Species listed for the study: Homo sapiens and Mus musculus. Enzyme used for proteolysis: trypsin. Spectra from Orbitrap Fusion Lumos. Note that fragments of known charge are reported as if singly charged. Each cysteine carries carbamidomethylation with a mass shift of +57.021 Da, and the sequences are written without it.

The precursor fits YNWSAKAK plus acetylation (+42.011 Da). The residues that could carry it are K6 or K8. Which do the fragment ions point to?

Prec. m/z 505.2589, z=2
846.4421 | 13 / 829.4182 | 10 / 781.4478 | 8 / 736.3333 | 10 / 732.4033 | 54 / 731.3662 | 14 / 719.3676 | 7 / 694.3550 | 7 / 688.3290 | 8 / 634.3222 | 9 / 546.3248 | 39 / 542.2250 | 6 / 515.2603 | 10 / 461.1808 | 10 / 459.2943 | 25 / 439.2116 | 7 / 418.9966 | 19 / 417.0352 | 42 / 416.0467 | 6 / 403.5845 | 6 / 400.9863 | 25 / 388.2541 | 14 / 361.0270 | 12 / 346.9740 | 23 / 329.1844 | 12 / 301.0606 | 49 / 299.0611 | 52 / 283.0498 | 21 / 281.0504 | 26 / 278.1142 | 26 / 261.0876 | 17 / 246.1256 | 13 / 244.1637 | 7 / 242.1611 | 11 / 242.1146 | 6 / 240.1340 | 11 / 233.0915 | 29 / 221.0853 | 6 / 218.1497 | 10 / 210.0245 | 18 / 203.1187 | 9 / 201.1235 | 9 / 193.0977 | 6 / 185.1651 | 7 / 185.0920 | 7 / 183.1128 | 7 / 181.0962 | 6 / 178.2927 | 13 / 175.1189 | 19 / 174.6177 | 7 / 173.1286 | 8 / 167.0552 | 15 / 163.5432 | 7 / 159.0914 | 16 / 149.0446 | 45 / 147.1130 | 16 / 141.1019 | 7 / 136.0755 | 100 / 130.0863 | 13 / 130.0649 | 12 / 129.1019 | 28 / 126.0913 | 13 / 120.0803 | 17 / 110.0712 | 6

K6 carries the modification: YNWSAK(ac)AK. Ion evidence (y1 at 147.1130 and y2 at 218.1497) fits K6, not K8.

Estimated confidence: 90%
Labelled peaks: 126.0913 = imm K(ac)-NH3 | 129.1019 = y1-H2O | 130.0863 = y1-NH3 | 136.0755 = imm Y | 147.1130 = y1 | 159.0914 = imm W | 201.1235 = y2-NH3 | 218.1497 = y2 | 261.0876 = b2-NH3 | 278.1142 = b2 | 329.1844 = SAK(ac) internal | 388.2541 = y3 | 459.2943 = y4 | 515.2603 = WSAK(ac) internal | 546.3248 = y5 | 732.4033 = y6 | 829.4182 = y7-NH3 | 846.4421 = y7